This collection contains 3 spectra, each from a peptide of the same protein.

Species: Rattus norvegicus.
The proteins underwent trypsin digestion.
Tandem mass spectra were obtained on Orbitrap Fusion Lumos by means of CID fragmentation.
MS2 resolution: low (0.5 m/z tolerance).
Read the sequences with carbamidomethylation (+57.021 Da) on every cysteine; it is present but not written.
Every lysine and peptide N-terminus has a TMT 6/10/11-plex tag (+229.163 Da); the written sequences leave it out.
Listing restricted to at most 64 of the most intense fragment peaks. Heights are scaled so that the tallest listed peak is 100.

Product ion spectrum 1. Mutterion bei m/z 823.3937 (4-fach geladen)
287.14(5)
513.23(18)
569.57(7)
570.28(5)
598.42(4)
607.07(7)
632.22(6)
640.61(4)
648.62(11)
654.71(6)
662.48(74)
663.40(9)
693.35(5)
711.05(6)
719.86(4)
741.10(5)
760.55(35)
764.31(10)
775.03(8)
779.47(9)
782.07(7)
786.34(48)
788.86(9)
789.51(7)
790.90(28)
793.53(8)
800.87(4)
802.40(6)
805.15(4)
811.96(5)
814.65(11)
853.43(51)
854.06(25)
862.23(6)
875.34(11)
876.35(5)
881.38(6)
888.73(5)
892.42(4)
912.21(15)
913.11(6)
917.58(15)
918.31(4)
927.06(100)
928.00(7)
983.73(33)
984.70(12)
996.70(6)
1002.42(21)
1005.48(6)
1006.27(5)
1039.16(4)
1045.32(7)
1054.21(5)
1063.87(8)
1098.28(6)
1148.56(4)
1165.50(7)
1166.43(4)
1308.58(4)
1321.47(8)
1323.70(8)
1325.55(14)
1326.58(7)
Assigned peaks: 287.14 y2 +HM, 513.23 y4 +PE, 764.31 y6 +NH, 892.42 y7 +Q, 1005.48 y8 +L, 1165.50 y9 +C, 1325.55 y10 +C, 719.86 y11²⁺ +I, 793.53 y12²⁺ +F, 598.42 b6²⁺, 1323.70 b7 +Q, 662.48 b7²⁺, 760.55 b9²⁺ +PV, 788.86 b10²⁺ +G, 853.43 b11²⁺ +E, 983.73 b13²⁺ +FI, 1321.47 b18²⁺, 1002.42 b21³⁺ +HPE, 632.22 y5-H2O, 875.34 y7-NH3, 1148.56 y9-NH3, 1308.58 y10-NH3, 927.06 b12²⁺ or b19³⁺, 876.35 y7-NH3 M+1, 1166.43 y9 M+1, 1326.58 y10 M+1
Possible identities: {"KVCYEGQPVGEFICCLQNHPEHM": "very high, 99%"}

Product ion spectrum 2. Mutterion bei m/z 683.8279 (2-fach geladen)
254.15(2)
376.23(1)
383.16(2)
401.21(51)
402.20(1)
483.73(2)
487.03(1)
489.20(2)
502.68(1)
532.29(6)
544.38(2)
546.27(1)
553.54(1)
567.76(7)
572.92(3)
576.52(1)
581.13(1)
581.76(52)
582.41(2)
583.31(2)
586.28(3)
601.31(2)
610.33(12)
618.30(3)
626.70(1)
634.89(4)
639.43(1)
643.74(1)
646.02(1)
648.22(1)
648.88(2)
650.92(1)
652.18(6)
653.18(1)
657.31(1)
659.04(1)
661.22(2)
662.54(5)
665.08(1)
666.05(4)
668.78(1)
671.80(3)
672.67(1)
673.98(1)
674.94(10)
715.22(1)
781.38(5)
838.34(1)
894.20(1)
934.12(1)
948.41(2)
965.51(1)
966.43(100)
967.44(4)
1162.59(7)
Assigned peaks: 401.21 y4, 586.28 y6 +GQ, 781.38 b4, 966.43 b6 +GQ, 1162.59 b8 +PV, 610.33 b9²⁺ +G, 383.16 y4-H2O, 948.41 b6-H2O, 674.94 precursor-H2O²⁺, 402.20 y4 M+1, 967.44 b6 M+1
Possible identities: {"VCYEGQPVGE": "very high, 99%"}

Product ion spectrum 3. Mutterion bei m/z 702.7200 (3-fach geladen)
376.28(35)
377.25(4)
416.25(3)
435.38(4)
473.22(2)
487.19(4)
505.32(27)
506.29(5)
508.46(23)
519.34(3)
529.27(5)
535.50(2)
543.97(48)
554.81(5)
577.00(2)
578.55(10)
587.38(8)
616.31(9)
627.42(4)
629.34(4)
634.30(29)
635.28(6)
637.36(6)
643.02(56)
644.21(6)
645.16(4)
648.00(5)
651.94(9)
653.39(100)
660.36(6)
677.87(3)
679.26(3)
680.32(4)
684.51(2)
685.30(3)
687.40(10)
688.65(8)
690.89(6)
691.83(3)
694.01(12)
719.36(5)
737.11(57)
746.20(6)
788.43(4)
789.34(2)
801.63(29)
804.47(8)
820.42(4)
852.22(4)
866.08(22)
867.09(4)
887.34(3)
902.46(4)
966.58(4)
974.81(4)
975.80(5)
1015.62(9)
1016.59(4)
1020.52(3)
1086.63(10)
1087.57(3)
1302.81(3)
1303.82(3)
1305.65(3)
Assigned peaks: 376.28 y1 +K, 505.32 y2 +E, 634.30 y3 +E, 804.47 y5 +VA, 1020.52 y7 +SE, 416.25 b2 +SV, 529.27 b3 +L, 660.36 b4 +M, 788.43 b6 +GA, 902.46 b7 +N, 1015.62 b8 +I, 508.46 b8²⁺, 1086.63 b9 +A, 543.97 b9²⁺, 587.38 b10²⁺ +S, 1302.81 b11 +E, 651.94 b11²⁺, 737.11 b13²⁺ +VA, 801.63 b14²⁺ +E, 866.08 b15²⁺ +E, 616.31 y3-H2O, 687.40 y4-H2O, 578.55 b10-H2O²⁺, 643.02 b11-H2O²⁺, 377.25 y1 M+1, 506.29 y2 M+1, 635.28 y3 M+1, 1016.59 b8 M+1, 1087.57 b9 M+1, 1303.82 b11 M+1
Possible identities: {"SVLMGANIASEVAEEK": "very high, 99%"}

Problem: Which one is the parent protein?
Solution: Glycerol-3-phosphate dehydrogenase [NAD(+)], cytoplasmic (Gpd1, O35077).

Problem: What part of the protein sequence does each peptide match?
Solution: SVLMGANIASEVAEEK (145-160), KVCYEGQPVGEFICCLQNHPEHM (327-349), VCYEGQPVGE (328-337).

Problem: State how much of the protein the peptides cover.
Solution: Covered: 39 of 349 residues = 11%.